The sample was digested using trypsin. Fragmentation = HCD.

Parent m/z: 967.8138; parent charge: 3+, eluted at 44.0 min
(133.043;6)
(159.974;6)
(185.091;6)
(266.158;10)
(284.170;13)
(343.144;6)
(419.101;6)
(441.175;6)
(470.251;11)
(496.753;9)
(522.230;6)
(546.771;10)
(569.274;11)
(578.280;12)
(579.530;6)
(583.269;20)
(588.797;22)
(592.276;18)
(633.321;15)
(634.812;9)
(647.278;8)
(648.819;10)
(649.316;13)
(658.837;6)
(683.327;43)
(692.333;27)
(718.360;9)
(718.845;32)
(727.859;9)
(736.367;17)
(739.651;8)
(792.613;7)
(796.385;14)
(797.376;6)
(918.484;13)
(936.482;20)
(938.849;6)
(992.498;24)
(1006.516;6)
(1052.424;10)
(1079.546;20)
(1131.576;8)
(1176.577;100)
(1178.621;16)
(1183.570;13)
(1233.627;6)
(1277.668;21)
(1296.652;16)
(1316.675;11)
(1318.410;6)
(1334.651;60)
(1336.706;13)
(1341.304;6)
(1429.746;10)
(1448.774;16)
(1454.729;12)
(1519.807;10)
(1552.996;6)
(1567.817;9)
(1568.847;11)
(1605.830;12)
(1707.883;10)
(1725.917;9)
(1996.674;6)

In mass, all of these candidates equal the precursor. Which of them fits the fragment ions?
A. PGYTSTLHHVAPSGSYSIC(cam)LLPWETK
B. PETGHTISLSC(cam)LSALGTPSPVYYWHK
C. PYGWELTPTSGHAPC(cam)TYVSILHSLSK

Answer: B
Matches (b and y ions) = 0 for A, 18 for B and 1 for C.

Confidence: 99%
Fragment assignments:
133.043: imm C(cam)
185.091: int PS
284.170: y2
470.251: y3
496.753: y7 2+
522.230: b5
583.269: b11-H2O 2+
588.797: y9 2+
592.276: b11 2+
633.321: y4
648.819: b12 2+
649.316: b12 2+ 13C
658.837: y11-H2O 2+
683.327: b13-H2O 2+
692.333: b13 2+
718.360: b7-H2O
718.845: b14-H2O 2+
727.859: b14 2+
736.367: b7
796.385: y5
918.484: b9-H2O
936.482: b9
992.498: y7
1079.546: y8
1131.576: y20-NH3 2+
1176.577: y9
1334.651: y11
1429.746: y12-H2O
1605.830: y14